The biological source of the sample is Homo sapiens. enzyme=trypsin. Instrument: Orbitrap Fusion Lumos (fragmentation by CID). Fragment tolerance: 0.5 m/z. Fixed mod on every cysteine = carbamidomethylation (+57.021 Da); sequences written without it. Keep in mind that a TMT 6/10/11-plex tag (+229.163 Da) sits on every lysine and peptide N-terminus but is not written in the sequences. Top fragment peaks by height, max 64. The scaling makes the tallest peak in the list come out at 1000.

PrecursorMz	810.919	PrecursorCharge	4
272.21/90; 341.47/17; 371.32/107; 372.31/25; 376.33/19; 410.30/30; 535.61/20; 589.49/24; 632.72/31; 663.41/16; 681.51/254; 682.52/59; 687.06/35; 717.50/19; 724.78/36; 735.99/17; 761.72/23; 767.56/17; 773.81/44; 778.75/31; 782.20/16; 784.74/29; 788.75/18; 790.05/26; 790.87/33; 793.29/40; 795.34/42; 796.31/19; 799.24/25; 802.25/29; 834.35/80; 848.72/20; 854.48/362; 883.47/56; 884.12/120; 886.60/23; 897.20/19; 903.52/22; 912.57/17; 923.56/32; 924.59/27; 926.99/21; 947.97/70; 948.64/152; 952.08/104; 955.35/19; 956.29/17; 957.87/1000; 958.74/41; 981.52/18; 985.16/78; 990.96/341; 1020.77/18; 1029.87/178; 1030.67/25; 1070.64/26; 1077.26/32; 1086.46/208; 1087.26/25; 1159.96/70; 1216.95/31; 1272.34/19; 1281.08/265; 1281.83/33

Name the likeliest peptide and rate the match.
- AVYLGELPHDQDVVEYIM[Oxidation]NQPNVVPR (prob. 0.99)

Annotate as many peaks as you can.
272.21	y(2)
371.32	y(3)
681.51	y(6)
682.52	y(6) M+1
834.35	b(13)^2
883.47	b(14)^2
923.56	y(8)
957.87	b(7)-H2O or b(23)^3
1029.87	b(16)^2
1070.64	y(9)
1086.46	b(17)^2
1216.95	b(19)^2
1281.08	b(20)^2

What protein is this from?
UDP-glucose:glycoprotein glucosyltransferase 1 (UGGT1, Q9NYU2), residues 669 to 694.